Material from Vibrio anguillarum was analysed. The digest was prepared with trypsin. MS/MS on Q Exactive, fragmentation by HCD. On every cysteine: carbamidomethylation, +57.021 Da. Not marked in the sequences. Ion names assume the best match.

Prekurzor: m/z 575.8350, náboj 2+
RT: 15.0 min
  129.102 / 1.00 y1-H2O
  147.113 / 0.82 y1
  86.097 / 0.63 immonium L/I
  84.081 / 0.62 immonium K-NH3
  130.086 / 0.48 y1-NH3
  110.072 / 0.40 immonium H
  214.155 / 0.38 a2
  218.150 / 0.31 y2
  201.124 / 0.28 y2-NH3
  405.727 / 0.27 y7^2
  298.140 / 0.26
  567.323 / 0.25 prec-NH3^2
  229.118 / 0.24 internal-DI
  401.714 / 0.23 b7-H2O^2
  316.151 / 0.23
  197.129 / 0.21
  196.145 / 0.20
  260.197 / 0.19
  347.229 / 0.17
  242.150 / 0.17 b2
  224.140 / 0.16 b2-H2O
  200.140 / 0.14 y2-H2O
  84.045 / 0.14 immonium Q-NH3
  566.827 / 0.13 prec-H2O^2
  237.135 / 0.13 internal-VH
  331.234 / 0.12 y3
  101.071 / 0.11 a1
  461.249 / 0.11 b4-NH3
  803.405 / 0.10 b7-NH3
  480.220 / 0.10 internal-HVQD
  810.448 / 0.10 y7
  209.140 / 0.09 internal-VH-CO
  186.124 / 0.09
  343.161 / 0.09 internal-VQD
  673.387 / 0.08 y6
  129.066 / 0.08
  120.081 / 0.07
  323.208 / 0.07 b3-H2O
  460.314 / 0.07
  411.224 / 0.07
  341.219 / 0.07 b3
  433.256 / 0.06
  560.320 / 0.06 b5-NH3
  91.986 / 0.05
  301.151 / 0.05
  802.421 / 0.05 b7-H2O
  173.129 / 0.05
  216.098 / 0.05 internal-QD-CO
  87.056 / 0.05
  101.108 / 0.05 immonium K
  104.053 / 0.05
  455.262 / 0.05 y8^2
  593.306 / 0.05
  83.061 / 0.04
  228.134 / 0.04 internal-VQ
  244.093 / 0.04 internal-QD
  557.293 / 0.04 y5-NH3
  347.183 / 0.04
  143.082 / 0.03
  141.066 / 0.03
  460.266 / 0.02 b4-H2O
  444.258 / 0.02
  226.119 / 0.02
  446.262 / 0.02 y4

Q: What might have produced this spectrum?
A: QLVHVQDIAK - secure, 99%

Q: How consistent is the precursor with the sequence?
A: The error is +4.2 ppm relative to the theoretical m/z of 575.8326.